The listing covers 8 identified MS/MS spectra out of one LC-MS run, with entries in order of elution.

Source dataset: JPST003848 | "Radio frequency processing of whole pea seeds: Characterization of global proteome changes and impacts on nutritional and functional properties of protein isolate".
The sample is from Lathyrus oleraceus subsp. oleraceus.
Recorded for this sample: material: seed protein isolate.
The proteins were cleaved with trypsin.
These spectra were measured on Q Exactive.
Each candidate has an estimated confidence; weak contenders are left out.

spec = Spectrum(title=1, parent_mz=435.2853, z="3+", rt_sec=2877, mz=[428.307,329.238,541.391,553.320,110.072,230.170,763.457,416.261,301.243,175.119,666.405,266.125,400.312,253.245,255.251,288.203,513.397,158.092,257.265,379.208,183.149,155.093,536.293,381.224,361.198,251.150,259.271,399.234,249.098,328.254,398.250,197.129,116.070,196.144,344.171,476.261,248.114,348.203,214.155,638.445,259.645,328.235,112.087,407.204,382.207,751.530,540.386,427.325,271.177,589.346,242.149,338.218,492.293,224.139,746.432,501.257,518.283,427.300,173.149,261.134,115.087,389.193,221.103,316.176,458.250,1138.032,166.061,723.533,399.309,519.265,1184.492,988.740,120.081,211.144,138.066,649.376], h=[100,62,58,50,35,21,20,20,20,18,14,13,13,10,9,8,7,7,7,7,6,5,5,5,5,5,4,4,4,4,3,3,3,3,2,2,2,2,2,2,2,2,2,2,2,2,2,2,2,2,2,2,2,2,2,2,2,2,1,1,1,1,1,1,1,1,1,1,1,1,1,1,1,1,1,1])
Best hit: [TMT6plex]-VVIPLHQLR
Match confidence: almost certain, 99%
PTMs: a TMT 6/10/11-plex tag on the N-terminus
Elemental formula: C58[13C]4H107N16[15N]O13
Bonds covered: 8 of 8
Source protein: Cleavage polyadenylation factor subunit fip1 (KIW84_051560, A0A9D4WMP9)
Stretches of unproven order: none
Peak labels:
* 110.072 = imm. H
* 112.087 = imm. R-NH3
* 158.092 = y1-NH3
* 175.119 = y1
* 183.149 = IP-CO internal
* 211.144 = IP internal
* 214.155 = QL-CO internal
* 230.170 = whole tag
* 242.149 = QL internal
* 251.150 = LH internal
* 266.125 = HQ internal
* 271.177 = y2-NH3
* 288.203 = y2
* 301.243 = a1
* 329.238 = b1
* 348.203 = PLH internal
* 379.208 = LHQ internal
* 398.250 = y3-H2O
* 399.234 = y3-NH3
* 400.312 = a2
* 416.261 = y3
* 428.307 = b2
* 476.261 = PLHQ internal
* 492.293 = LHQL internal
* 513.397 = a3
* 536.293 = y4-NH3
* 541.391 = b3
* 553.320 = y4
* 589.346 = PLHQL internal
* 638.445 = b4
* 649.376 = y5-NH3
* 666.405 = y5
* 723.533 = a5
* 746.432 = y6-NH3
* 751.530 = b5
* 763.457 = y6

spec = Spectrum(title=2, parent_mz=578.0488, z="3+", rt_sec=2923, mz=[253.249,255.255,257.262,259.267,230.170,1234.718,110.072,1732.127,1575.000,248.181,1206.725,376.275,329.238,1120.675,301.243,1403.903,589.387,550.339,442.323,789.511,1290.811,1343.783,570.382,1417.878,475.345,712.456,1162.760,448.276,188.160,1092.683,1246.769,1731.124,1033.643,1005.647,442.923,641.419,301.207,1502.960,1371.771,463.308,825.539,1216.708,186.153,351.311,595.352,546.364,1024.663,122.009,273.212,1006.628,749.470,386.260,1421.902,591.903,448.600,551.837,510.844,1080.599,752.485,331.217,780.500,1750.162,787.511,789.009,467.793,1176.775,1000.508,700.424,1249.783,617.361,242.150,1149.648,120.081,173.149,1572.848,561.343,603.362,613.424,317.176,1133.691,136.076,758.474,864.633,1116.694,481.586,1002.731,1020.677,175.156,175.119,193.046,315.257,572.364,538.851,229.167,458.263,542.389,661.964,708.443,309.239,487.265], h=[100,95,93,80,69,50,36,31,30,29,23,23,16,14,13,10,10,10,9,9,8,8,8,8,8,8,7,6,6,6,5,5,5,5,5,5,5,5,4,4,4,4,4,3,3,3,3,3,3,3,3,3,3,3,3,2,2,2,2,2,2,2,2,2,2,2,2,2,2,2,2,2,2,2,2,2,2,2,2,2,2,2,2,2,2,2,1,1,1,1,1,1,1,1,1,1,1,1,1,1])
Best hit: [TMT6plex]-VLQAALK[TMT6plex]SSK[TMT6plex]
Match confidence: highly likely, 90%
PTMs: a TMT 6/10/11-plex tag on the N-terminus, a TMT 6/10/11-plex tag on K7 and a TMT 6/10/11-plex tag on K10
Elemental formula: C70[13C]12H145N16[15N]3O20
Bonds covered: 9 of 9
Source protein: p54 protein (p54, O49927)
Stretches of unproven order: none
Peak labels:
* 230.170 = whole tag
* 301.243 = a1
* 329.238 = b1
* 376.275 = y1
* 442.323 = b2
* 463.308 = y2
* 510.844 = y5^2+
* 542.389 = a3
* 546.364 = y6^2+
* 550.339 = y3
* 570.382 = b3
* 591.903 = b7^2+
* 613.424 = a4
* 641.419 = b4
* 712.456 = b5
* 825.539 = b6
* 1020.677 = y5
* 1162.760 = y7
* 1290.811 = y8
* 1403.903 = y9
* 1732.127 = prec

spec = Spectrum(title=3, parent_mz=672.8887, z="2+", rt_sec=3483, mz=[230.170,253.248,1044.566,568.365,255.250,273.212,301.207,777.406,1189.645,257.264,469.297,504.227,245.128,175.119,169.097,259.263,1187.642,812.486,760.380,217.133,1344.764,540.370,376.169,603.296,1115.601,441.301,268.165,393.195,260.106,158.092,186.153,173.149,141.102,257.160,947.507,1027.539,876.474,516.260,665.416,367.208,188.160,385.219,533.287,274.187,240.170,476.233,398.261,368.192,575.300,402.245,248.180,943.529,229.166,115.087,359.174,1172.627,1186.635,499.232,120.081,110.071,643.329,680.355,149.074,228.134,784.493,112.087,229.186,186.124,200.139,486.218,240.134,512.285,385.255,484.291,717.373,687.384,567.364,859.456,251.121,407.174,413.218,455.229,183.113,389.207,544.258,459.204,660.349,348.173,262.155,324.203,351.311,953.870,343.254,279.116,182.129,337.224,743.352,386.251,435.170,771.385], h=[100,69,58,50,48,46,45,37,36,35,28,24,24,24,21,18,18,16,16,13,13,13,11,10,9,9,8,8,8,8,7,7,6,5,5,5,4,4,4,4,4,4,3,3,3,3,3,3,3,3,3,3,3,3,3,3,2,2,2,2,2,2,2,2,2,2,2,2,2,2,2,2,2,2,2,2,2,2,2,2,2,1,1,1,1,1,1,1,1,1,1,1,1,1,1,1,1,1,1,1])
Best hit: [TMT6plex]-APAVPFMQVR
Match confidence: almost certain, 99%
PTMs: a TMT 6/10/11-plex tag on the N-terminus
Elemental formula: C59[13C]4H102N15[15N]O14S
Bonds covered: 9 of 9
Source protein: Uncharacterized protein (KIW84_021645, A0A9D4Y8S3)
Stretches of unproven order: none
Peak labels:
* 112.087 = imm. R-NH3
* 120.081 = imm. F
* 158.092 = y1-NH3
* 175.119 = y1
* 230.170 = whole tag
* 257.160 = y2-NH3
* 268.165 = PAV internal
* 273.212 = a1
* 274.187 = y2
* 301.207 = b1
* 359.174 = MQV internal
* 376.169 = PFM internal
* 385.219 = y3-NH3
* 389.207 = y6^2+
* 398.261 = b2
* 402.245 = y3
* 407.174 = FMQ internal
* 441.301 = a3
* 469.297 = b3
* 504.227 = PFMQ internal
* 512.285 = PAVPF internal
* 516.260 = y4-NH3
* 533.287 = y4
* 540.370 = a4
* 568.365 = b4
* 603.296 = PFMQV internal
* 643.329 = PAVPFM internal
* 665.416 = b5
* 680.355 = y5
* 760.380 = y6-NH3
* 777.406 = y6
* 784.493 = a6
* 812.486 = b6
* 859.456 = y7-NH3
* 876.474 = y7
* 943.529 = b7
* 947.507 = y8
* 1027.539 = y9-NH3
* 1044.566 = y9
* 1344.764 = prec

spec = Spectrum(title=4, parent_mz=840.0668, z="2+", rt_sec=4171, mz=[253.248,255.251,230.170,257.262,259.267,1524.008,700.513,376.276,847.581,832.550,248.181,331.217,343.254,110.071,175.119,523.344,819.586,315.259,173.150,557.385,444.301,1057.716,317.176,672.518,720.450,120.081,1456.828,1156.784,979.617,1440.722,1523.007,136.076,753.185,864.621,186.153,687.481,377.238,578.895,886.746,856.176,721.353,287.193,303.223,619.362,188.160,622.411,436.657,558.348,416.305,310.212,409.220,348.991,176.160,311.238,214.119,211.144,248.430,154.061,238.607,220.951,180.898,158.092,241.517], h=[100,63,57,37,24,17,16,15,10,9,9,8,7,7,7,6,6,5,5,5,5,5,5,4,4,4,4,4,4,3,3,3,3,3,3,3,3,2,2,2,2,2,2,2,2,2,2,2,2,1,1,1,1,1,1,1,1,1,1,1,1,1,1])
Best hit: [TMT6plex]-IK[TMT6plex]FPLVFK[TMT6plex]
Match confidence: almost certain, 99%
PTMs: a TMT 6/10/11-plex tag on the N-terminus, a TMT 6/10/11-plex tag on K2 and a TMT 6/10/11-plex tag on K8
Elemental formula: C76[13C]12H142N13[15N]3O15
Bonds covered: 6 of 7
Stretches of unproven order: P4-L5
Peak labels:
* 120.081 = imm. F
* 230.170 = whole tag
* 315.259 = a1
* 343.254 = b1
* 376.276 = y1
* 523.344 = y2
* 578.895 = b6^2+
* 622.411 = y3
* 672.518 = a2
* 700.513 = b2
* 819.586 = a3
* 832.550 = y5
* 847.581 = b3
* 979.617 = y6
* 1057.716 = b5
* 1156.784 = b6

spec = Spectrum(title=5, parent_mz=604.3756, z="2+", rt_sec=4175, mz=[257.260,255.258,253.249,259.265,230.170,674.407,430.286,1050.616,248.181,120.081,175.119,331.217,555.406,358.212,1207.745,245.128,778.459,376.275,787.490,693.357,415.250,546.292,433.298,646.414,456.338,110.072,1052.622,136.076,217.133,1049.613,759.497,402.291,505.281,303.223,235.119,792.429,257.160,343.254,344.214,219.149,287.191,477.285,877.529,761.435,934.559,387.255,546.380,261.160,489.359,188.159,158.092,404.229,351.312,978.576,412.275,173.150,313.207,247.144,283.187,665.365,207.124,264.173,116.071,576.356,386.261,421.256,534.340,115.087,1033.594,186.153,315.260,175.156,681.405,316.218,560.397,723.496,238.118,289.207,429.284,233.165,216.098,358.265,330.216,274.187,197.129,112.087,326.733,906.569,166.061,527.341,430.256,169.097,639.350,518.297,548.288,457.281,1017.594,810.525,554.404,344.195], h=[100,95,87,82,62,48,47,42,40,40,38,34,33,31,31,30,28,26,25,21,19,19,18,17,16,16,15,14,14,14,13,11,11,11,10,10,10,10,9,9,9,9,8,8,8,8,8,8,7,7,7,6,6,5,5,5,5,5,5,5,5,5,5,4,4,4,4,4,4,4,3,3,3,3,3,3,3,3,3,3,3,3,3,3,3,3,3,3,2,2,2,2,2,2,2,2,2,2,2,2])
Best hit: [TMT6plex]-TVPFLFVR
Match confidence: almost certain, 99%
PTMs: a TMT 6/10/11-plex tag on the N-terminus
Elemental formula: C57[13C]4H95N12[15N]O12
Bonds covered: 7 of 7
Source protein: Sm-like protein lsm3b (KIW84_073483, A0A9D4ZVN5)
Stretches of unproven order: none
Peak labels:
* 112.087 = imm. R-NH3
* 120.081 = imm. F
* 158.092 = y1-NH3
* 175.119 = y1
* 230.170 = whole tag
* 257.160 = y2-NH3
* 274.187 = y2
* 303.223 = a1
* 331.217 = b1
* 344.195 = VPF internal
* 358.212 = PFL internal
* 402.291 = a2
* 404.229 = y3-NH3
* 412.275 = b2-H2O
* 421.256 = y3
* 430.286 = b2
* 457.281 = VPFL internal
* 505.281 = PFLF internal
* 527.341 = b3
* 534.340 = y4
* 646.414 = a4
* 674.407 = b4
* 681.405 = y5
* 759.497 = a5
* 761.435 = y6-NH3
* 778.459 = y6
* 787.490 = b5
* 877.529 = y7
* 906.569 = a6
* 934.559 = b6
* 1207.745 = prec

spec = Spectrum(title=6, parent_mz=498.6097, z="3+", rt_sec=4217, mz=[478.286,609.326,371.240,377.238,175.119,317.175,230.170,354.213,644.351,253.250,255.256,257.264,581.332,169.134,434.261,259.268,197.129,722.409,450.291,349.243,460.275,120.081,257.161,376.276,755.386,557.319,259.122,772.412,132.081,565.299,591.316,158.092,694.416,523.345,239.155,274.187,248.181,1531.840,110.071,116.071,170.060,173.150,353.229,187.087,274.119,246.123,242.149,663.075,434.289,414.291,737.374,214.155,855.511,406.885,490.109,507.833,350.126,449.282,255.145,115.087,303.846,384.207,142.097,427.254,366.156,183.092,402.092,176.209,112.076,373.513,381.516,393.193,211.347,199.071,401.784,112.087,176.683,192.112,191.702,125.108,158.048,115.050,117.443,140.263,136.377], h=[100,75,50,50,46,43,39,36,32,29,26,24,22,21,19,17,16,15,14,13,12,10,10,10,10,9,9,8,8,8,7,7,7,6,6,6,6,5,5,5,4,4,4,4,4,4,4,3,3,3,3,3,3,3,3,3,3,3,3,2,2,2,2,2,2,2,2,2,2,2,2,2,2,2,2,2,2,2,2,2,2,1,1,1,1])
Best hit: [TMT6plex]-FTMLQSWPVR
Match confidence: almost certain, 99%
PTMs: a TMT 6/10/11-plex tag on the N-terminus
Elemental formula: C67[13C]4H109N16[15N]O16S
Bonds covered: 9 of 9
Source protein: V-type proton ATPase catalytic subunit A (KIW84_076861, A0A9D4VYX9)
Stretches of unproven order: none
Peak labels:
* 112.087 = imm. R-NH3
* 120.081 = imm. F
* 158.092 = y1-NH3
* 169.134 = PV-CO internal
* 175.119 = y1
* 197.129 = PV internal
* 214.155 = LQ-CO internal
* 230.170 = whole tag
* 242.149 = LQ internal
* 246.123 = SW-CO internal
* 257.161 = y2-NH3
* 274.119 = SW internal
* 274.187 = y2
* 349.243 = a1
* 353.229 = y3-H2O
* 354.213 = y3-NH3
* 371.240 = y3
* 377.238 = b1
* 450.291 = a2
* 460.275 = b2-H2O
* 478.286 = b2
* 557.319 = y4
* 581.332 = a3
* 591.316 = b3-H2O
* 609.326 = b3
* 644.351 = y5
* 694.416 = a4
* 722.409 = b4
* 755.386 = y6-NH3
* 772.412 = y6

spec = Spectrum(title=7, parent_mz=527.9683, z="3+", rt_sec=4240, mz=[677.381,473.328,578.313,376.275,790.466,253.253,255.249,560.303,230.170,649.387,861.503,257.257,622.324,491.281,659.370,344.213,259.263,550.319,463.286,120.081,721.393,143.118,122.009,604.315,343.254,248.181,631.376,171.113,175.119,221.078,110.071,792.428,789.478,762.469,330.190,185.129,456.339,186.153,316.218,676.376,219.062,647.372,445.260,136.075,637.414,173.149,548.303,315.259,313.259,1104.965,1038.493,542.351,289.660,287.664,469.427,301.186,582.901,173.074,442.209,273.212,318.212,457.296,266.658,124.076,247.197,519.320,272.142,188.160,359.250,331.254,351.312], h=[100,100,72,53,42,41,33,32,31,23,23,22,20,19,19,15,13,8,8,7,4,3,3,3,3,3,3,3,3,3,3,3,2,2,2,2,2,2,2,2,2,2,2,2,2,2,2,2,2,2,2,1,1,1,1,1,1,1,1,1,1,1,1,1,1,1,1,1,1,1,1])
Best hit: [+229.1629]-NFSVIAVC[+45.9877]PK[+229.1629]
Match confidence: highly likely, 90%
Peak labels:
* 120.081 = imm. F
* 143.118 = AV-CO internal
* 171.113 = AV internal
* 185.129 = IA internal
* 230.170 = whole tag
* 316.218 = a1
* 344.213 = b1
* 359.250 = y1-NH3
* 376.275 = y1
* 463.286 = a2
* 473.328 = y2
* 491.281 = b2
* 550.319 = a3
* 560.303 = b3-H2O
* 578.313 = b3
* 604.315 = y3-H2O
* 622.324 = y3
* 649.387 = a4
* 659.370 = b4-H2O
* 677.381 = b4
* 721.393 = y4
* 762.469 = a5
* 790.466 = b5
* 792.428 = y5
* 861.503 = b6

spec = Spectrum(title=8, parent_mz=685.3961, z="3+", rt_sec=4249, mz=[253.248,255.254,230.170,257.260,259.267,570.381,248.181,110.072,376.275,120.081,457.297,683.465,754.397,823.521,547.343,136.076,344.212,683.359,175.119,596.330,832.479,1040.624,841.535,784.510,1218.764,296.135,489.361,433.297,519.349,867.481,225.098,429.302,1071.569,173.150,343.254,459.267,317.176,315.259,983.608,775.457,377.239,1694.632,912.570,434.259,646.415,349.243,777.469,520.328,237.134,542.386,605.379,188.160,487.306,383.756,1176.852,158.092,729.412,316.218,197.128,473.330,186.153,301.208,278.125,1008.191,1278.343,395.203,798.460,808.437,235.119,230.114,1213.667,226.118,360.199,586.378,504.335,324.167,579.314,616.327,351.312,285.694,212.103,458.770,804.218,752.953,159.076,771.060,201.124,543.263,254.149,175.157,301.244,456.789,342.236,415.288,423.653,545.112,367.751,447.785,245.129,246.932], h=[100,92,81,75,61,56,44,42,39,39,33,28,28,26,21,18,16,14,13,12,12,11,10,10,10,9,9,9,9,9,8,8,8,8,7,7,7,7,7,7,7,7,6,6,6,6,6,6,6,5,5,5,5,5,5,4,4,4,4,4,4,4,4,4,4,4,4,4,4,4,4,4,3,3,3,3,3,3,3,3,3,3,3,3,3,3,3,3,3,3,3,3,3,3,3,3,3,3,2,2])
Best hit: [TMT6plex]-NILITGAAGFIASHVANR
Match confidence: almost certain, 99%
PTMs: a TMT 6/10/11-plex tag on the N-terminus
Elemental formula: C89[13C]4H153N26[15N]O25
Bonds covered: 16 of 17
Stretches of unproven order: A16-N17
Peak labels:
* 110.072 = imm. H
* 120.081 = imm. F
* 158.092 = y1-NH3
* 175.119 = y1
* 212.103 = TGA-H2O internal
* 230.114 = TGA internal
* 230.170 = whole tag
* 278.125 = ASH-H2O internal
* 296.135 = ASH internal
* 316.218 = a1
* 324.167 = SHV internal
* 344.212 = b1
* 360.199 = y3
* 395.203 = ASHV internal
* 429.302 = a2
* 457.297 = b2
* 459.267 = y4
* 542.386 = a3
* 570.381 = b3
* 596.330 = y5
* 683.359 = y6
* 683.465 = b4
* 754.397 = y7
* 784.510 = b5
* 798.460 = b14^2+
* 823.521 = b6-H2O
* 841.535 = b6
* 867.481 = y8
* 912.570 = b7
* 983.608 = b8
* 1040.624 = b9
* 1071.569 = y10